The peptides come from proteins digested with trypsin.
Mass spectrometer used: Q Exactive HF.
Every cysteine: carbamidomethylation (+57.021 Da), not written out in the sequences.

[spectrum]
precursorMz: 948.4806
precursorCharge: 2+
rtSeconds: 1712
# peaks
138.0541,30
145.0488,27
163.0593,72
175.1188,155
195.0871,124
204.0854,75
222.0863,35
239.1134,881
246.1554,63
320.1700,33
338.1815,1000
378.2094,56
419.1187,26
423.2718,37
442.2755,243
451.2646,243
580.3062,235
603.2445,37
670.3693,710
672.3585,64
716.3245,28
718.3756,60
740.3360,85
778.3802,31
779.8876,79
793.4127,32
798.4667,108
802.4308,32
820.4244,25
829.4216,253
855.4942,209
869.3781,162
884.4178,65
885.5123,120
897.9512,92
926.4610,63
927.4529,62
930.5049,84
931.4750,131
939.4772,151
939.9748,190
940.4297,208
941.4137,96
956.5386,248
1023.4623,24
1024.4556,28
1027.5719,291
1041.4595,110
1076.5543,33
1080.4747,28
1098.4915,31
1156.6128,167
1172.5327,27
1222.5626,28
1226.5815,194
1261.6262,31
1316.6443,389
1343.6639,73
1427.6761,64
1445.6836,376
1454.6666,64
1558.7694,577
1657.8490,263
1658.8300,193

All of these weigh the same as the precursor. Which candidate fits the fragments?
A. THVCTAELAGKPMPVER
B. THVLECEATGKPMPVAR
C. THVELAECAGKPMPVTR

THVLECEATGKPMPVAR (B). Looking at matched b and y ions, we get 8 for A, 26 for B and 13 for C.

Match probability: 99%
Matched peaks: y1 175.1188, y2 246.1554, y4 442.2755, y6 670.3693, y7 798.4667, y8 855.4942, y9 956.5386, y10 1027.5719, y11 1156.6128, y12 1316.6443, y13 1445.6836, y14 1558.7694, y14++ 779.8876, y15 1657.8490, y15++ 829.4216, y16++ 897.9512, b2 239.1134, b3 338.1815, b4 451.2646, b5 580.3062, b6 740.3360, b7 869.3781, b9 1041.4595, b10 1098.4915, b11 1226.5815, b13 1454.6666, y13-H2O 1427.6761, y15-H2O++ 820.4244, b3-H2O 320.1700, b9-H2O 1023.4623, b10-H2O 1080.4747, a4 423.2718, precursor-H2O++ 939.4772, int(ECE) 419.1187, precursor-H2O++ isotope 939.9748